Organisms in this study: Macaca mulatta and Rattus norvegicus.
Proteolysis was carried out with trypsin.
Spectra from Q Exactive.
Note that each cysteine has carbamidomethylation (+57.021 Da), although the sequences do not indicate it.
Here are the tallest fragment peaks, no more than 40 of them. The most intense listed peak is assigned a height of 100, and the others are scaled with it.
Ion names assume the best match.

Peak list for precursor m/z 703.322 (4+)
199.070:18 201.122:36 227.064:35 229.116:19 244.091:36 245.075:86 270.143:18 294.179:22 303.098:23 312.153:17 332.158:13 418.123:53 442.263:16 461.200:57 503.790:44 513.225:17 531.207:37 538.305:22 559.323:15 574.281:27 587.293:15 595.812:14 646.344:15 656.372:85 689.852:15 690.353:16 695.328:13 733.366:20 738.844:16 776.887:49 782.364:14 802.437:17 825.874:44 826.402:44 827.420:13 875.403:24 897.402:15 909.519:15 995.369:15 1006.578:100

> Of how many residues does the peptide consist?
The peptide is 25 residues long.

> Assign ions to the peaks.
294.179  y_2
559.323  y_5
656.372  y_6
909.519  y_8
1006.578  y_9
503.790  y_9²⁺
587.293  y_10²⁺
695.328  y_12²⁺
738.844  y_13²⁺
782.364  y_14²⁺
825.874  y_15²⁺
875.403  y_16²⁺
303.098  b_2
418.123  b_3
531.207  b_4
538.305  y_10-H3PO4²⁺
595.812  y_11-H3PO4²⁺
646.344  y_12-H3PO4²⁺
689.852  y_13-H3PO4²⁺
733.366  y_14-H3PO4²⁺
776.887  y_15-H3PO4²⁺
201.122  int. SL
227.064  int. ED-H2O
229.116  int. DI
244.091  int. DQ
245.075  int. ED
690.353  y_13-H3PO4²⁺+i

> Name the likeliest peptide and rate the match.
[Acetyl]-MEDIDQSSLVSSSTDS[Phospho]PPRPPPAFK
Chance of being right: 0.99